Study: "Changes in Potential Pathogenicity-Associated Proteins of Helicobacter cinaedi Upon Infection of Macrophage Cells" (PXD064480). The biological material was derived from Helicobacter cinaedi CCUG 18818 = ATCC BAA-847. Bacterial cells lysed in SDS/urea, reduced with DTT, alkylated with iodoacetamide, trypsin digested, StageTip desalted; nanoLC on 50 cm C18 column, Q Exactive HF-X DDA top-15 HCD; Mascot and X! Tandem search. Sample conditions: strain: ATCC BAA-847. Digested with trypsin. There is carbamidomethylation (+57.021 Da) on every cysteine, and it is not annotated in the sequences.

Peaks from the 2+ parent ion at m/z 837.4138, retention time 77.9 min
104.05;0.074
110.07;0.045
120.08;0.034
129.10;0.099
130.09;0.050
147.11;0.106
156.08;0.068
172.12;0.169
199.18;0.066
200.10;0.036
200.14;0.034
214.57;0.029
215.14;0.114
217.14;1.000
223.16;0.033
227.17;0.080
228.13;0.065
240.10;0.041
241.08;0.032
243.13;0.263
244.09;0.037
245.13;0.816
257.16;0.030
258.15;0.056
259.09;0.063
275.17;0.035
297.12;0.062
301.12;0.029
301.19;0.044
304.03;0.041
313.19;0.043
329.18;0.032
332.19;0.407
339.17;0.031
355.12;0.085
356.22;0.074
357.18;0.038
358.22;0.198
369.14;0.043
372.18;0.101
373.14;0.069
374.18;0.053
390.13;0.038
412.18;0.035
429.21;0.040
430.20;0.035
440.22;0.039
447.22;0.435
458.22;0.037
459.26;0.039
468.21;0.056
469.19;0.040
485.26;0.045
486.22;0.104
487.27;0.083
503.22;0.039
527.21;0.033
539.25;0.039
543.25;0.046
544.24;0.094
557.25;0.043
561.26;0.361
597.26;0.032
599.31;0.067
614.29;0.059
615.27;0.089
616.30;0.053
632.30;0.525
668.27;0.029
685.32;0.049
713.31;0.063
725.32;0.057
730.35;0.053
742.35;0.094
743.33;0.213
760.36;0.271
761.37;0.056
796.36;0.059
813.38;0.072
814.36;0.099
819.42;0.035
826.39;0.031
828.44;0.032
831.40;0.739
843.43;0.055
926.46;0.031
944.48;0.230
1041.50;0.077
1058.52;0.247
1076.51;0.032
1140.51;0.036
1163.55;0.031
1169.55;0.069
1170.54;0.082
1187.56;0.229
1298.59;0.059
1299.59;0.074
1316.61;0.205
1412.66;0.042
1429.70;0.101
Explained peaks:
104.05	Imm-M
129.10	y1-H2O
130.09	y1-NH3
147.11	y1
199.18	int LL-CO
200.10	int AQ
200.14	int NL-CO
215.14	int LE-CO
217.14	a2
227.17	int LL
228.13	int NL
241.08	int EE-H2O
243.13	int LE
244.09	int EN
245.13	b2
257.16	y2-H2O
258.15	y2-NH3
259.09	int EE
275.17	y2
301.12	int ANN[Deamidated]
332.19	y3
339.17	int ENL-H2O
355.12	int EEN-H2O
356.22	int LLE
357.18	int ENL
358.22	b3
372.18	int LEE
373.14	int EEN
429.21	y4-H2O
430.20	y4-NH3
447.22	y4
485.26	int LLEE
486.22	int LEEN
544.24	y5-NH3
561.26	y5
615.27	y6-NH3
616.30	b5
632.30	y6
713.31	b6-NH3
730.35	b6
743.33	y7-NH3
760.36	y7
814.36	y8-NH3
826.39	b7-NH3
831.40	y8
843.43	b7
944.48	y9
1041.50	y10-NH3
1058.52	y10
1169.55	y11-H2O
1170.54	y11-NH3
1187.56	y11
1298.59	y12-H2O
1299.59	y12-NH3
1316.61	y12
1412.66	y13-NH3
1429.70	y13
Peptide call: MLLEENLAQANN[Deamidated]GQK 0.99
Mods: deamidation on N12
Formula: C69H116N20O26S
Theoretical neutral mass: 1672.8090 Da
Matched intensity: 81%
Bond coverage: 13 of 14
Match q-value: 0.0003
Protein's organism: Helicobacter cinaedi
Measured neutral mass: 1672.813 Da